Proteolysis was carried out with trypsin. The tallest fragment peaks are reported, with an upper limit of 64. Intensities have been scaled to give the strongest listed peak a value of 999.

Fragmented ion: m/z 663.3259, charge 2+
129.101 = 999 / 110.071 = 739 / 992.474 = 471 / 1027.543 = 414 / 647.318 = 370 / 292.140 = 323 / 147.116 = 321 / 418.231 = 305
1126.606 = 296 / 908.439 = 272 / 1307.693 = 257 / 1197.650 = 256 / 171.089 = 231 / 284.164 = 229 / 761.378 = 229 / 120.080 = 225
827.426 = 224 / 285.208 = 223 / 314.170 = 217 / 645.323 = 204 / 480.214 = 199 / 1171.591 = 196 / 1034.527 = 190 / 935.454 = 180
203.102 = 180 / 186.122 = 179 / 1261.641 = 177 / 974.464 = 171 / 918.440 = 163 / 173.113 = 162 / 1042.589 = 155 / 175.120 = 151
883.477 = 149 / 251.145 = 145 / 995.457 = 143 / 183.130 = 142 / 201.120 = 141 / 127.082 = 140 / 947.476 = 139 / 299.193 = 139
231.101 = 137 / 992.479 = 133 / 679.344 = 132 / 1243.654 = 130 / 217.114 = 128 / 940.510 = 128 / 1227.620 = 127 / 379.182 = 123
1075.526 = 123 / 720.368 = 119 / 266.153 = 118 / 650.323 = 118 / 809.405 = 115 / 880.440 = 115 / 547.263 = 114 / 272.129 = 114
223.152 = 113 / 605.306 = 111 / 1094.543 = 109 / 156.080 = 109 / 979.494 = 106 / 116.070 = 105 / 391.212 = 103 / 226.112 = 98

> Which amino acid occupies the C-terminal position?
K = lysine.

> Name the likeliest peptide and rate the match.
PGHVQQGGFPSSK (good)

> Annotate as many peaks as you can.
y1-H2O 129.101
immonium H 110.071
b6 647.318
b3 292.140
y4 418.231
b9 908.439
b8 761.378
immonium F 120.080
y11 1171.591
y10 1034.527
y9 935.454
y9-NH3 918.440
y7 679.344
a9 880.440
b4 391.212

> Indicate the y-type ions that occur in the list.
y4, y7, y9, y10 and y11.

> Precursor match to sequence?
We calculate m/z 663.3335, so the error is -11.4 ppm.

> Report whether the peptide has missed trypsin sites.
It has none.

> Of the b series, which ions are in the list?
b3, b4, b6, b8 and b9.